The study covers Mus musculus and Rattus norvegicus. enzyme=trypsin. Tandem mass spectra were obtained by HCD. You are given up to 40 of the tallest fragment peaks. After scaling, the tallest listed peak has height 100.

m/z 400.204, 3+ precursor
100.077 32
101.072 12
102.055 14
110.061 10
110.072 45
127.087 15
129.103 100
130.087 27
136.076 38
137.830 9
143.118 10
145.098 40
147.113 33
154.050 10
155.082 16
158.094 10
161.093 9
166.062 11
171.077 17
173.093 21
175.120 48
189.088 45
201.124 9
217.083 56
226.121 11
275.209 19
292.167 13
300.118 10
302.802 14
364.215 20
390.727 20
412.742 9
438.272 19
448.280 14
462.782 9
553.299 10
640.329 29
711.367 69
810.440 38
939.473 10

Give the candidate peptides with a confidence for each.
ATSEVASDYKK
P(correct): 99%

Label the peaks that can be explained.
y1 147.113 | y2 275.209 | y3 438.272 | y4 553.299 | y5 640.329 | y6 711.367 | y7 810.440 | y8 939.473 | b2 173.093 | y1-H2O 129.103 | y1-NH3 130.087 | b2-H2O 155.082 | a2 145.098 | imm. E 102.055 | imm. Y 136.076

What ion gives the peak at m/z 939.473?
That peak, m/z 939.473, is y8: the last 8 residues (EVASDYKK), charge 1+.

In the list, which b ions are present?
b2.

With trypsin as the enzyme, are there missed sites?
The sequence shows 1: after K10.

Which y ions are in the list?
y1, y2, y3, y4, y5, y6, y7 and y8.